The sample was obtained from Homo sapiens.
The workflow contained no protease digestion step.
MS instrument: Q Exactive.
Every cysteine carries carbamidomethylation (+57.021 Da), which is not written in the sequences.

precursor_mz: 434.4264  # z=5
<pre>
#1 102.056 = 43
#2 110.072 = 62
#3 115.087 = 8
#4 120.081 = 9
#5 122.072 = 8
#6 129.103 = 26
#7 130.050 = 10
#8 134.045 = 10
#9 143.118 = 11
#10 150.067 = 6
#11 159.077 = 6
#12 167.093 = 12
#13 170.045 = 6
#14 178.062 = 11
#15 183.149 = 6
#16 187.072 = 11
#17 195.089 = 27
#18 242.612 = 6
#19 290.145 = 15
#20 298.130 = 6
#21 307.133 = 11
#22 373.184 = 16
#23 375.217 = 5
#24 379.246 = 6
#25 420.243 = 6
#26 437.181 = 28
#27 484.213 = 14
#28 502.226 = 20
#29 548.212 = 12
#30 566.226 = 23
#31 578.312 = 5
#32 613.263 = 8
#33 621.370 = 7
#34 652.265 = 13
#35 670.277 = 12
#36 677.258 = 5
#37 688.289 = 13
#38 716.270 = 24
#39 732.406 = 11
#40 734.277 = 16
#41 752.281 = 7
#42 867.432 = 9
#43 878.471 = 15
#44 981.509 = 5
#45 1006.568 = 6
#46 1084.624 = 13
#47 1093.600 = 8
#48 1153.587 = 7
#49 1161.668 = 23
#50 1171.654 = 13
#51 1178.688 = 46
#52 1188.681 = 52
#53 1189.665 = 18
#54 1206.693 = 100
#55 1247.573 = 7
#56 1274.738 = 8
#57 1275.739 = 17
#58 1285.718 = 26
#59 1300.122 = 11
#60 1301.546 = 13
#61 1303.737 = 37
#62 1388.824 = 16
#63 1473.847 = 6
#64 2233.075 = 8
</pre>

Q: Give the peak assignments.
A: 102.056 is E immonium, 110.072 is H immonium, 134.045 is y1, 159.077 is internal-GE-CO, 187.072 is internal-GE, 290.145 is y2, 373.184 is y3-CH4SO, 375.217 is b6^2, 379.246 is b3, 437.181 is y3, 502.226 is y4-CH4SO, 548.212 is y4-H2O, 566.226 is y4, 621.370 is b5, 677.258 is y5-H2O, 688.289 is y6-CH4SO, 732.406 is b6-NH3, 734.277 is y6-H2O, 752.281 is y6, 878.471 is b7, 1006.568 is b8, 1178.688 is a10, 1188.681 is b10-H2O, 1189.665 is b10-NH3, 1206.693 is b10, 1275.739 is a11, 1285.718 is b11-H2O, 1303.737 is b11, 1473.847 is b13

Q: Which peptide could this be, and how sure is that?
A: KLHELQEKLSPLGEEM(ox)RD
Assignment confidence: near certain